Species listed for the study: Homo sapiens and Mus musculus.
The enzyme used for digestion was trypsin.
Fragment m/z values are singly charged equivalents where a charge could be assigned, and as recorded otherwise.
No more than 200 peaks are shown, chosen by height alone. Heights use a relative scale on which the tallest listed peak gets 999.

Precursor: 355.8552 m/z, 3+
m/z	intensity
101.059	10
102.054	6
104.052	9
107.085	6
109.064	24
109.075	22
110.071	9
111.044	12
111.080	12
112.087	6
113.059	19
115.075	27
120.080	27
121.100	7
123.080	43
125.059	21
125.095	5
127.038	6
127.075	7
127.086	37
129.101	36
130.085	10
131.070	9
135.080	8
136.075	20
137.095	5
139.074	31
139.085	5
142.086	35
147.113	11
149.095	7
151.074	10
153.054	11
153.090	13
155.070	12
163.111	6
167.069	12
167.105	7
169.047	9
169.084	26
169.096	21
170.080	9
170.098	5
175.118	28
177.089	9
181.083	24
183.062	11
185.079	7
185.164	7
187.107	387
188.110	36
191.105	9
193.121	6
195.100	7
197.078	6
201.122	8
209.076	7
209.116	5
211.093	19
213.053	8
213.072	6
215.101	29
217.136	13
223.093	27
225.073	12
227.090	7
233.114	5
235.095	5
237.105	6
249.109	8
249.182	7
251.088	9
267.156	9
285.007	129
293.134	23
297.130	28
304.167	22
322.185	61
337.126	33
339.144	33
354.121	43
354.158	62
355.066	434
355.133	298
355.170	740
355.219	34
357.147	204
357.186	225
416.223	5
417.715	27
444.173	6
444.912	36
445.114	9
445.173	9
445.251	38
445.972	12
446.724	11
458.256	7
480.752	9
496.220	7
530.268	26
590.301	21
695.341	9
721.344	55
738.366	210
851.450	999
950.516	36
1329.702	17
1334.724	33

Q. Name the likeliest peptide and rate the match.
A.
1. DVIMREFR, probability 0.99

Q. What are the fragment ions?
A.
175.118 y1 +R
322.185 y2 +F
304.167 y4^2+ +RE
738.366 y5 +M
851.450 y6 +I
950.516 y7 +V
215.101 b2 +DV
590.301 y4-NH3
721.344 y5-NH3
417.715 y6-NH3^2+
187.107 a2
530.268 int. IMRE
102.054 imm(E)
104.052 imm(M)
112.087 imm(R-NH3)
120.080 imm(F)
188.110 a2 isotope